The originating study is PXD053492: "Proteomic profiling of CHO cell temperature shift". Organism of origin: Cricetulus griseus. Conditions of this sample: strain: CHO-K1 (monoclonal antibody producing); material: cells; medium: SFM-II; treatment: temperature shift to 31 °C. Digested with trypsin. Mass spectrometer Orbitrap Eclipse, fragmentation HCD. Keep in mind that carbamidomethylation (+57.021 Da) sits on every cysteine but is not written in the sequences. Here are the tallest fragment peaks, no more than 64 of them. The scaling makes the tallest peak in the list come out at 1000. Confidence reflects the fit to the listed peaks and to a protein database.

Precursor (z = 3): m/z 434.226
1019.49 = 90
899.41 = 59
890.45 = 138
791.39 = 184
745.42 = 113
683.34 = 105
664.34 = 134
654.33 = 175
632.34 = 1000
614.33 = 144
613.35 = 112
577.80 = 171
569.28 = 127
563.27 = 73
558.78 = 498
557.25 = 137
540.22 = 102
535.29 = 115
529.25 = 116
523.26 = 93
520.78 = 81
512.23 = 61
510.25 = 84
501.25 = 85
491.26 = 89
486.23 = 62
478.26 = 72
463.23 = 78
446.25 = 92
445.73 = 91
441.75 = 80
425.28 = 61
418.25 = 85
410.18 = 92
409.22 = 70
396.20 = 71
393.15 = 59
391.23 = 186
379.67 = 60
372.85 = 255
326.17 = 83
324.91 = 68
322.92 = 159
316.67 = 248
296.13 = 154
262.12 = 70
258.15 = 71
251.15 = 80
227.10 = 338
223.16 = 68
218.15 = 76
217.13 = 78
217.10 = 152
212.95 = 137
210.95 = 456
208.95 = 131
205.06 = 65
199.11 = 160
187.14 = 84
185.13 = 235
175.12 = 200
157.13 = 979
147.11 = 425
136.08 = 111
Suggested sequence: ALPEVHYCLAK
Assignment confidence: 0.99
Mods: only the fixed ones; Formula: C59H93N15O16S; Backbone bonds with an ion: 8 of 10; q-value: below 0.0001; Neutral mass: 1299.656 Da; Order not fixed by the main ion series: A1-L2, C8-L9
What each peak is:
m/z 136.08: imm. Y
m/z 147.11: y1
m/z 157.13: a2
m/z 185.13: b2
m/z 218.15: y2
m/z 326.17: int(PEV)
m/z 372.85: y9+++
m/z 396.20: y6++
m/z 445.73: y7++
m/z 463.23: int(PEVH)
m/z 491.26: y4
m/z 510.25: y8++
m/z 558.78: y9++
m/z 654.33: y5
m/z 791.39: y6
m/z 890.45: y7
m/z 1019.49: y8